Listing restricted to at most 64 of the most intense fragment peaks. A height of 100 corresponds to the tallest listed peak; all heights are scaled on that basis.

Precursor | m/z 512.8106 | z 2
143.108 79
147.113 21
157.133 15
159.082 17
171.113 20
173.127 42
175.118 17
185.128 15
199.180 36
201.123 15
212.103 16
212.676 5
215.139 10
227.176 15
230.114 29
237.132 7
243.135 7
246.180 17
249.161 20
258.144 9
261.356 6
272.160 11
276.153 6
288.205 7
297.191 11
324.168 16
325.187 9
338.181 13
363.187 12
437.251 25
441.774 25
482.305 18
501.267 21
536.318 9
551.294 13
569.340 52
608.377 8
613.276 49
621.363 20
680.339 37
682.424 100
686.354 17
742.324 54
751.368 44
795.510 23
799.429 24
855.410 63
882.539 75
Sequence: AASILSHVVK, probability 99%
Intensity explained: 38% | Bond coverage: 7 of 9
Annotated peaks:
143.108 79 ?
147.113 21 y1
157.133 15 ?
159.082 17 ?
171.113 20 ?
173.127 42 ?
175.118 17 ?
185.128 15 ?
199.180 36 ?
201.123 15 ?
212.103 16 b3-H2O
212.676 5 ?
215.139 10 ?
227.176 15 ?
230.114 29 b3
237.132 7 ?
243.135 7 ?
246.180 17 y2
249.161 20 ?
258.144 9 ?
261.356 6 ?
272.160 11 internal ASI
276.153 6 ?
288.205 7 ?
297.191 11 ?
324.168 16 internal SHV
325.187 9 b4-H2O
338.181 13 internal LSH
363.187 12 ?
437.251 25 internal LSHV
441.774 25 y8++
482.305 18 y4
501.267 21 ?
536.318 9 ?
551.294 13 ?
569.340 52 y5
608.377 8 ?
613.276 49 ?
621.363 20 ?
680.339 37 ?
682.424 100 y6
686.354 17 ?
742.324 54 ?
751.368 44 ?
795.510 23 y7
799.429 24 ?
855.410 63 ?
882.539 75 y8

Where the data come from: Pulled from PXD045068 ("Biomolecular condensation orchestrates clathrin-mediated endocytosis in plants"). The sample was obtained from Arabidopsis thaliana. The sample: strain: PSB-D; material: cell suspension culture. enzyme=trypsin. Acquired on Q Exactive.